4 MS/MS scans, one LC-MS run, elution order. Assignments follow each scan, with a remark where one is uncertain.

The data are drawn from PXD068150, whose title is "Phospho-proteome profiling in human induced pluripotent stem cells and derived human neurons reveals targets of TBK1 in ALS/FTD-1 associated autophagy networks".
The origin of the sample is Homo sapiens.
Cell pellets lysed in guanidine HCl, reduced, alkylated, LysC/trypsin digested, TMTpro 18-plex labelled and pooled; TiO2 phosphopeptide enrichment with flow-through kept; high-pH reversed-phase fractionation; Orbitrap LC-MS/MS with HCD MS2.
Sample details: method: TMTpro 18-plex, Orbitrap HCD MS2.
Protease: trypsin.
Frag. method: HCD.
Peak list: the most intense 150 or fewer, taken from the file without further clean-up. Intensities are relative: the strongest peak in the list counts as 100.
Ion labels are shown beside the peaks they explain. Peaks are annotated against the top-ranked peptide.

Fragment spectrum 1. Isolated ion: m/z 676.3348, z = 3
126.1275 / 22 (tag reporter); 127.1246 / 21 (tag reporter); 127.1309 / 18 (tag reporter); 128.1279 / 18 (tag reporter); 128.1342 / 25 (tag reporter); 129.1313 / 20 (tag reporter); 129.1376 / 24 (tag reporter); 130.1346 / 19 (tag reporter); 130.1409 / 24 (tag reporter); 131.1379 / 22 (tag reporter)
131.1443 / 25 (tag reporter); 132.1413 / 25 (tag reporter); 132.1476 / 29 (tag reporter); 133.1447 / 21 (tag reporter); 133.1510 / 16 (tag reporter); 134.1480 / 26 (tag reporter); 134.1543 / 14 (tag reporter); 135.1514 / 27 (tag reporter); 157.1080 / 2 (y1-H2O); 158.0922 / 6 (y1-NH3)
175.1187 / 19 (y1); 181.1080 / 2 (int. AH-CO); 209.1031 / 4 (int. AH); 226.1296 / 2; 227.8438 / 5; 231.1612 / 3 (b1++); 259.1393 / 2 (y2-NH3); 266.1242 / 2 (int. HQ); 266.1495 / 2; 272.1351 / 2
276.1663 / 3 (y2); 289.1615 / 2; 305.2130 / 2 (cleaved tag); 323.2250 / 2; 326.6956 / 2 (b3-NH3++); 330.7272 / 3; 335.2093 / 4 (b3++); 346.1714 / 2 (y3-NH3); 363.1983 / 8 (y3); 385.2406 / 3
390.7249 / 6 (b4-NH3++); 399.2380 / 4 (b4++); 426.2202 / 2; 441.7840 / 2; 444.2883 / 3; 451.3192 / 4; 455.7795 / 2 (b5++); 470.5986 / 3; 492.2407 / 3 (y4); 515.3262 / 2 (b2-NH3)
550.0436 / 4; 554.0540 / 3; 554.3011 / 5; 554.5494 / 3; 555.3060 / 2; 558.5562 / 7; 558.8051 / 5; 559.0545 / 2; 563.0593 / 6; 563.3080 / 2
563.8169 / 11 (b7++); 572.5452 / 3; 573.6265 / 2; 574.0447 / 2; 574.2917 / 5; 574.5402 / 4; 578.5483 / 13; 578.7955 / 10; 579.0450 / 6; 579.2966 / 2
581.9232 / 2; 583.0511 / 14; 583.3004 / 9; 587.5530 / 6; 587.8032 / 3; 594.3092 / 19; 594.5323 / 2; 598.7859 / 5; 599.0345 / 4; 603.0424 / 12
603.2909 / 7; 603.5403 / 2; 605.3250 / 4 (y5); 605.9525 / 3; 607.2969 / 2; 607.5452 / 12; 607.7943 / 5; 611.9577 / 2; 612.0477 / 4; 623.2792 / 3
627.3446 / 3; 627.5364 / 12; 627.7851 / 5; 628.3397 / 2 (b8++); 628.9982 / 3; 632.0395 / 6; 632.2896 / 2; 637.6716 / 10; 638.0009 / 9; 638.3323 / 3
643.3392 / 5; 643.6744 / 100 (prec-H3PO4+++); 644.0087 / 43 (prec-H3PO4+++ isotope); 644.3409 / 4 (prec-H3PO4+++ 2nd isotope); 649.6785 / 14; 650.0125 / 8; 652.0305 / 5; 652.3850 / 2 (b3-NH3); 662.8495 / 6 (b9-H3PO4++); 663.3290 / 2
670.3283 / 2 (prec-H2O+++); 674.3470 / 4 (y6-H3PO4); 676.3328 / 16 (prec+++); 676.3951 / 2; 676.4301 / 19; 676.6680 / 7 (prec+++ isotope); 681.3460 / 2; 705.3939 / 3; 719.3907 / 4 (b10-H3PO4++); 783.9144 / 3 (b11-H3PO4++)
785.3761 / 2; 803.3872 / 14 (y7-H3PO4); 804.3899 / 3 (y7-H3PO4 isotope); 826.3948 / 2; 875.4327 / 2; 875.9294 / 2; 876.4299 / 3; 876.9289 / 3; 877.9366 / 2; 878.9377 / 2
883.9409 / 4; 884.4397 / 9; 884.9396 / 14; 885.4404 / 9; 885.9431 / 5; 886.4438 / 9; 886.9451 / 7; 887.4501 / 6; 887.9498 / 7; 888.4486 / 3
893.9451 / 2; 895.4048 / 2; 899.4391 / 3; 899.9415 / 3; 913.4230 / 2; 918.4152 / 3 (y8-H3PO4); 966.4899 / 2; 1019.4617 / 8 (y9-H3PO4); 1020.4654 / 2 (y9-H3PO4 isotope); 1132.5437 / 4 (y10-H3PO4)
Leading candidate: [TMTpro]-RAHQITDES[Phospho]LESTR - 99%
Mods: a TMTpro tag on the N-terminus and phosphorylation on S9
Precursor mass error: +1.0 ppm
Neutral mass: 2025.983 Da
Residues whose order the peaks leave open: A2-H3, T6-D7

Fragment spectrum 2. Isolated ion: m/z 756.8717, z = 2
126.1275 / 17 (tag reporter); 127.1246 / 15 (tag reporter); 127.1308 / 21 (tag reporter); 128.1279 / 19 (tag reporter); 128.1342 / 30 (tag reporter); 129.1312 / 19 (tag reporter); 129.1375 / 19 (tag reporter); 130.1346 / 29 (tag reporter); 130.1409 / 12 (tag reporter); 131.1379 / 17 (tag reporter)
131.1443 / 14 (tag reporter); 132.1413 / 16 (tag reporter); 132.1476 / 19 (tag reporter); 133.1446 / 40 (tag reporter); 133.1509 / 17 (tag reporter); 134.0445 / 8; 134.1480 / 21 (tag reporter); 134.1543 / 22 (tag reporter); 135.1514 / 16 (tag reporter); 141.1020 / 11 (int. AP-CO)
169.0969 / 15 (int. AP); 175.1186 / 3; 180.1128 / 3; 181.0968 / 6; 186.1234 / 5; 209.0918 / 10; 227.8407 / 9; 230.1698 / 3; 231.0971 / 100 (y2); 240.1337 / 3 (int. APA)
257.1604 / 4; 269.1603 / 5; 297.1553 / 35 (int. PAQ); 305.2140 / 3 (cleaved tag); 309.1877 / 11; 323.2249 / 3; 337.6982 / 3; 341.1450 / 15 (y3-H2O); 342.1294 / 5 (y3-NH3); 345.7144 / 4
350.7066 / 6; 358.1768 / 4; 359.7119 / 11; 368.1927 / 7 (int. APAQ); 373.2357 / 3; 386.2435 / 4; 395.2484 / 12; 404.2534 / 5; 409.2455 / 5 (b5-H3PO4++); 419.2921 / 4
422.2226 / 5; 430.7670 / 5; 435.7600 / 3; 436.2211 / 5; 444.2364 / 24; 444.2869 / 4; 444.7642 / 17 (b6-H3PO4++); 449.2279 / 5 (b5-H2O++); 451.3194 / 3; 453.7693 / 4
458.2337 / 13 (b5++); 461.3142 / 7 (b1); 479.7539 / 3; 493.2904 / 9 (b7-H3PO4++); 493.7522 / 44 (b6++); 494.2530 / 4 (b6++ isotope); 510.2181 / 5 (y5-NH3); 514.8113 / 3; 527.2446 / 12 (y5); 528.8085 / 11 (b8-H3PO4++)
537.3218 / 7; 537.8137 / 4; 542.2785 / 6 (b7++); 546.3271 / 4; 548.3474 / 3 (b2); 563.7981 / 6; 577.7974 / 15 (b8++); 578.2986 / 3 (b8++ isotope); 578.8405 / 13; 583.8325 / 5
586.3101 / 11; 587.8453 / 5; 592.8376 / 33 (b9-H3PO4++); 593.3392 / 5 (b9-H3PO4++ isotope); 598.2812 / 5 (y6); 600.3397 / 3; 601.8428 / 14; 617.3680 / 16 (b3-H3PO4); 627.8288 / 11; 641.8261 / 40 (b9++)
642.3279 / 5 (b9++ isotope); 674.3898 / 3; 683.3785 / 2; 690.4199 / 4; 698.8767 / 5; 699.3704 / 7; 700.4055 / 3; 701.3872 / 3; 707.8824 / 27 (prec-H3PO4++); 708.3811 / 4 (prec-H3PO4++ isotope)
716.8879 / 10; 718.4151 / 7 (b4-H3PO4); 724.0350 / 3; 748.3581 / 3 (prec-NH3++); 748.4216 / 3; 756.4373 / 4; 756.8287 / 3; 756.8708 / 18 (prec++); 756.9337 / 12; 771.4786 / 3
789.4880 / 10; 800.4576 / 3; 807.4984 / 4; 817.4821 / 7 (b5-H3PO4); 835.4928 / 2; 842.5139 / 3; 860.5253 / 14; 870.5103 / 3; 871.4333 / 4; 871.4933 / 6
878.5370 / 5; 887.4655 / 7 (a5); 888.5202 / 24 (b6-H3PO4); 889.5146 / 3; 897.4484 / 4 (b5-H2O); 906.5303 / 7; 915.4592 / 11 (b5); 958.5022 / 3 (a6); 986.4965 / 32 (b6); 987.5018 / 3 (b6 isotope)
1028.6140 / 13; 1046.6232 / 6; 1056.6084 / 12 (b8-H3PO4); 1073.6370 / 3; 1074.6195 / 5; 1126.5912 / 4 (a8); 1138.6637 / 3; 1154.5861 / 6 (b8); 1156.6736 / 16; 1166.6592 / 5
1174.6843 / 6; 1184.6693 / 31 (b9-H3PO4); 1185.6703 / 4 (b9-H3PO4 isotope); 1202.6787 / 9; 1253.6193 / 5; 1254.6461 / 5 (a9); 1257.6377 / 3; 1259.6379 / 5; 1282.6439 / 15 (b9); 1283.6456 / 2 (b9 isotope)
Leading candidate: [TMTpro]-RSS[Phospho]TVAPAQPD - 90% or [TMTpro]-RS[Phospho]STVAPAQPD - 5%
The site of the modification is ambiguous.
Mods: a TMTpro tag on the N-terminus and phosphorylation on S3
Precursor mass error: -1.1 ppm
Neutral mass: 1511.729 Da
Residues whose order the peaks leave open: S3-V5, P10-D11

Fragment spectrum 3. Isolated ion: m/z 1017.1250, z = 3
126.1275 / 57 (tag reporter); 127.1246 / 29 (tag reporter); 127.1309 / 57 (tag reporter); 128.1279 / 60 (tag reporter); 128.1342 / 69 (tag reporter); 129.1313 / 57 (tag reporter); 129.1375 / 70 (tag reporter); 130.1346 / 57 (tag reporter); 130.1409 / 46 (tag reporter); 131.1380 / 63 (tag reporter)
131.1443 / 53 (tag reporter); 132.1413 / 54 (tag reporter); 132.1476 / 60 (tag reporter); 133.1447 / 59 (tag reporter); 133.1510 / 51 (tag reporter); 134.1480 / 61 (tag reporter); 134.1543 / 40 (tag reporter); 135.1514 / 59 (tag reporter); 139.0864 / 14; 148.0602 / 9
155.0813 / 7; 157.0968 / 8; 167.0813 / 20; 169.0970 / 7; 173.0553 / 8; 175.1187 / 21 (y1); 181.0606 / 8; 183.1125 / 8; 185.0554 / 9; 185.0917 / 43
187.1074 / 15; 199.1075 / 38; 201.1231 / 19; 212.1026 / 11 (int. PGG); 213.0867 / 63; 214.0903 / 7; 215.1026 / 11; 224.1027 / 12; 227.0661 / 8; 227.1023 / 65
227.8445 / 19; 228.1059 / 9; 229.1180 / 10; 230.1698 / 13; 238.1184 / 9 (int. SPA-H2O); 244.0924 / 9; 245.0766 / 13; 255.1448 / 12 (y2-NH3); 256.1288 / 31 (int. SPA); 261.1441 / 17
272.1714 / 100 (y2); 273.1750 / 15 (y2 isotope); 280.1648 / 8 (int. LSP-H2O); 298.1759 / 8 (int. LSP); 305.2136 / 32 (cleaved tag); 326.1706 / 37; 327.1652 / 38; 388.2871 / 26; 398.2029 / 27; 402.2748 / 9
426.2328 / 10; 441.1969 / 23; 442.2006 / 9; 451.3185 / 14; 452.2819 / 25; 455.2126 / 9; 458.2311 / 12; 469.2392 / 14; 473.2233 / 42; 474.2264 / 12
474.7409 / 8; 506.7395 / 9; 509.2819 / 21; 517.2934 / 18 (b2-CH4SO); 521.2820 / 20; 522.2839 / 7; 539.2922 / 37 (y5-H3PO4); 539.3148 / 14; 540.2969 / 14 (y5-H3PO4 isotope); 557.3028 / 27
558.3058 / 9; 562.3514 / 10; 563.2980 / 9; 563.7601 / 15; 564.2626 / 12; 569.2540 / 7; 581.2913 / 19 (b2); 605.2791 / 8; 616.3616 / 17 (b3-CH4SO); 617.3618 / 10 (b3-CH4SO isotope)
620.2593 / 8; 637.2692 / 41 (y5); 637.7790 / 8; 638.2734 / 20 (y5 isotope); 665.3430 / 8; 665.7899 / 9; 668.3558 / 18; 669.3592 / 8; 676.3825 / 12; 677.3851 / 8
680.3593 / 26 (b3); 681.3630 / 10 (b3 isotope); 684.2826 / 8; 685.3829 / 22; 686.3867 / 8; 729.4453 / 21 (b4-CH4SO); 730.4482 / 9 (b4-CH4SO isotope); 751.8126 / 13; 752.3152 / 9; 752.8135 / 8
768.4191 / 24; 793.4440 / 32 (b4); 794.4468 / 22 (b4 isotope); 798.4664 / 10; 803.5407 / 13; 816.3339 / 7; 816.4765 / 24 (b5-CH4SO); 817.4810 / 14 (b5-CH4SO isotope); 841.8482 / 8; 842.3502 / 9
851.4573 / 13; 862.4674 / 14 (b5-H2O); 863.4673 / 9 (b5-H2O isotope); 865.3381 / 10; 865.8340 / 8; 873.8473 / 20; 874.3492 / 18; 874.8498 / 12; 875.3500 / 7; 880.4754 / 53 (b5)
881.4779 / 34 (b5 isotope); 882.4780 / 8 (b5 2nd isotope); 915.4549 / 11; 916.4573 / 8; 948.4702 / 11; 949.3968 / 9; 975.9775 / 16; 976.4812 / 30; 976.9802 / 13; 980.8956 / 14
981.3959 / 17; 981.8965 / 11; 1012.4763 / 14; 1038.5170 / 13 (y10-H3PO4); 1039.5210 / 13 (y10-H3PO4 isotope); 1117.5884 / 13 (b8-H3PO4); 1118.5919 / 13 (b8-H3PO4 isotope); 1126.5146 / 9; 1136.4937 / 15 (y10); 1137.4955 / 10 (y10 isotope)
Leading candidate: [TMTpro]-M[Oxidation]EVLSPAS[Phospho]PGGLSDGNPSLSDPST[Phospho]PR via the M+1 peak - 65% or [TMTpro]-M[Oxidation]EVLSPAS[Phospho]PGGLSDGNPSLSDPS[Phospho]TPR via the M+1 peak - 10%
The site of the modification is ambiguous.
Neutral mass: 3048.353 Da (M+1 peak)

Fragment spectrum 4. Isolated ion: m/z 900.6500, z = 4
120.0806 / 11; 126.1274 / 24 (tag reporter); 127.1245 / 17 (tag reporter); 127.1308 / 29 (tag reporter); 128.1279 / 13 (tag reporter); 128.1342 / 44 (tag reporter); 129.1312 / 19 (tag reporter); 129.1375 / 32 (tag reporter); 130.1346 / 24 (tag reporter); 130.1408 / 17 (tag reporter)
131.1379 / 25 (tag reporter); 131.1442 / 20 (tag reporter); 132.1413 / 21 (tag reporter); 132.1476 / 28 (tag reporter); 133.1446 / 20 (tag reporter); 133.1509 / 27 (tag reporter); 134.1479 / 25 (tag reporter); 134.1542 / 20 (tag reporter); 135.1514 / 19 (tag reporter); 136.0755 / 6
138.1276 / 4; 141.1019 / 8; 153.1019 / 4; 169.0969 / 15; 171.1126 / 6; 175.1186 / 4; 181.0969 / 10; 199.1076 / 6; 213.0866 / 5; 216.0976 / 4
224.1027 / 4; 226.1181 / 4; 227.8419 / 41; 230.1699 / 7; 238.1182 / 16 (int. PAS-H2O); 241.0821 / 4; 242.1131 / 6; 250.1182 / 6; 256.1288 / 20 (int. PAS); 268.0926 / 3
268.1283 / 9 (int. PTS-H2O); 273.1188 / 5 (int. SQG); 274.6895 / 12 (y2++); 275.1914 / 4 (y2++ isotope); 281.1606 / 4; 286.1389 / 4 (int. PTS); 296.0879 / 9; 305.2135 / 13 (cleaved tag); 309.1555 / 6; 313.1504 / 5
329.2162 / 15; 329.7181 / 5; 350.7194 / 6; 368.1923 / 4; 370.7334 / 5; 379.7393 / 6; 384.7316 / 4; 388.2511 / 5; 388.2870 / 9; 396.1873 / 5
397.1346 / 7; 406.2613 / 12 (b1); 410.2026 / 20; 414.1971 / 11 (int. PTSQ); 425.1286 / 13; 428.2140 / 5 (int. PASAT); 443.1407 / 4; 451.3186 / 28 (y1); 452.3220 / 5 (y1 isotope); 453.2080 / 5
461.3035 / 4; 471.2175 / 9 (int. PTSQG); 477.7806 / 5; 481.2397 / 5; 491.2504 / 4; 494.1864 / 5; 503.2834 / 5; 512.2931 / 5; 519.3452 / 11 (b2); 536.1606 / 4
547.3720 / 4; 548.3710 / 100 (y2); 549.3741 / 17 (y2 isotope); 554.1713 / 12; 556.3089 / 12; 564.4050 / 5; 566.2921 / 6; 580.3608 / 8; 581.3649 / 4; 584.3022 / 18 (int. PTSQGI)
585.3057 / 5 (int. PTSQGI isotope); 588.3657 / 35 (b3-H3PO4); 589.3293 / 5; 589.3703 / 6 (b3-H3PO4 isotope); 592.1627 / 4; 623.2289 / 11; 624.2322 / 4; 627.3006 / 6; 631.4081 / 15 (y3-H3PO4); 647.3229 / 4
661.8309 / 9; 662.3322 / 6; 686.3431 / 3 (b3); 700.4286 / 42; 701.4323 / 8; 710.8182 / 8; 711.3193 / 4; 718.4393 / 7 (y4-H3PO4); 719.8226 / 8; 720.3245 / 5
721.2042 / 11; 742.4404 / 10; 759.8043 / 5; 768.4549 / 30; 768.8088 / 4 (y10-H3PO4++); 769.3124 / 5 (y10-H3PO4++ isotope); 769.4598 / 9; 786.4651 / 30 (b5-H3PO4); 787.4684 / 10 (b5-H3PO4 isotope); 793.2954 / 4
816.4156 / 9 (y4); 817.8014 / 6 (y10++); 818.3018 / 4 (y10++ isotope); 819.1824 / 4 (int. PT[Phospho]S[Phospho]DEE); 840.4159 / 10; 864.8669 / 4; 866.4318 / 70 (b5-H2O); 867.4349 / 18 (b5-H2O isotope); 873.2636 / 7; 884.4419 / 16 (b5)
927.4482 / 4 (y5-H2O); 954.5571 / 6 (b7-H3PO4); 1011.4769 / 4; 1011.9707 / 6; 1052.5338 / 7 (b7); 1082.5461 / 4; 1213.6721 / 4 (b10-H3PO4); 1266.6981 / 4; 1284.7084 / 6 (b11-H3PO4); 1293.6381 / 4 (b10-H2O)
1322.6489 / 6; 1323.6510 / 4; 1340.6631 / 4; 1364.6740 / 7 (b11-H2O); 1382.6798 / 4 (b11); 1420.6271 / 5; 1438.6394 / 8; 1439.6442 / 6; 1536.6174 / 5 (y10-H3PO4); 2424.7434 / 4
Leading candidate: [TMTpro]-TLS[Phospho]PTPASATAPTSQGIPT[Phospho]S[Phospho]DEEST[Phospho]PK[TMTpro] - 40% or [TMTpro]-TLS[Phospho]PTPAS[Phospho]ATAPTSQGIPTS[Phospho]DEEST[Phospho]PK[TMTpro] - 25% or [TMTpro]-TLS[Phospho]PTPASAT[Phospho]APTSQGIPTS[Phospho]DEEST[Phospho]PK[TMTpro] - 10%
The site of the modification is ambiguous.
Neutral mass: 3598.571 Da